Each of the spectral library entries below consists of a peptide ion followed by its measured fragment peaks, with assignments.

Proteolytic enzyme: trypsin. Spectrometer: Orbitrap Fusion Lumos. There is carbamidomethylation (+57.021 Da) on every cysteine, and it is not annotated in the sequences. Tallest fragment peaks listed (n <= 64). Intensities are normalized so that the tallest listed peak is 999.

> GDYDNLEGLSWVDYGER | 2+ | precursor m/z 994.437
    104.053,160
    127.049,61
    136.076,433 <imm. Y>
    158.092,47 <y1-NH3>
    159.092,44 <imm. W>
    173.055,38 <b2>
    175.119,258 <y1>
    178.214,49
    200.139,60 <int NL-CO>
    228.134,62 <int NL>
    230.077,93 <int DN>
    241.118,44
    251.102,55 <int DY-CO>
    261.089,108
    274.120,48 <int SW>
    279.097,147 <int DY>
    304.161,70 <y2>
    318.111,91 <b3-H2O>
    326.143,72
    343.163,57 <int DNL>
    344.157,59 <y3-NH3>
    361.184,159 <y3>
    385.100,44
    393.137,119 <int YDN>
    406.142,111
    432.257,45
    451.145,49 <b4>
    506.226,39 <y8++>
    507.220,56 <y4-NH3>
    519.206,40
    520.168,96
    524.245,935 <y4>
    548.160,111 <b5-NH3>
    574.206,36
    579.316,76
    592.208,65
    622.240,49 <y5-NH3>
    633.248,115
    639.272,282 <y5>
    650.360,87
    661.251,75 <b6-NH3>
    678.270,51 <b6>
    738.343,170 <y6>
    779.404,110
    790.293,41 <b7-NH3>
    892.489,136
    924.421,305 <y7>
    1011.451,843 <y8>
    1013.437,51
    1021.537,129
    1124.532,192 <y9>
    1136.547,139
    1181.558,999 <y10>
    1183.551,86
    1233.569,39
    1250.593,195
    1292.571,73
    1293.593,91
    1310.599,837 <y11>
    1397.671,46
    1423.678,179 <y12>
    1454.678,92
    1455.708,52
    1537.723,95 <y13>
Estimated confidence: secure